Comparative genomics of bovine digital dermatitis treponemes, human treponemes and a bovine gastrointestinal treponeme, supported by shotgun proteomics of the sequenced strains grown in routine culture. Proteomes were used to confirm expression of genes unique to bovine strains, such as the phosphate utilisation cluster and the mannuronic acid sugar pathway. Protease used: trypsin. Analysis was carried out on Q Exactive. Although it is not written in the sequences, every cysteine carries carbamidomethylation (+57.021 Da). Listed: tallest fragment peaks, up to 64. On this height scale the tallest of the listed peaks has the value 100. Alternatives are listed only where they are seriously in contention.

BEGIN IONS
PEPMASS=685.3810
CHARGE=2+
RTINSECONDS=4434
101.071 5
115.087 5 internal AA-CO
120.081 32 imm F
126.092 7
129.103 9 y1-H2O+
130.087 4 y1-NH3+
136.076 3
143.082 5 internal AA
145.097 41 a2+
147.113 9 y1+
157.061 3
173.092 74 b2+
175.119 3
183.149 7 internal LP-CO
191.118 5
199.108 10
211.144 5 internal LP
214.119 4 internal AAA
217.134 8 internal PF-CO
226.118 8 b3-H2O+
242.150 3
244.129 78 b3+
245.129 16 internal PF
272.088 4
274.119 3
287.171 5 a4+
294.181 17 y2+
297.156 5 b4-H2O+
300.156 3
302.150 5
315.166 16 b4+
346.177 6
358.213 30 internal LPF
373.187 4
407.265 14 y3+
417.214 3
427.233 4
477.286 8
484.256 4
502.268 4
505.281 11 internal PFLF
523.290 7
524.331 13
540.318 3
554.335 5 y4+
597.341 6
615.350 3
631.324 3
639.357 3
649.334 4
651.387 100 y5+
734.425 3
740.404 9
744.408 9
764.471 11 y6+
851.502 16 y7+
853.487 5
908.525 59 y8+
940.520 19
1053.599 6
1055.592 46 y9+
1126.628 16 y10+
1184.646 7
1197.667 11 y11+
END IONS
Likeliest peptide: TAAAFGSLPFLFK
Confidence: 99%
Mods: none
Elemental formula: C68H100N14O16
Mass error: +2.4 ppm
Matched intensity: 78%
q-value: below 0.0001
Neutral mass: 1368.747 Da
Residues the ladder does not order: T1-A2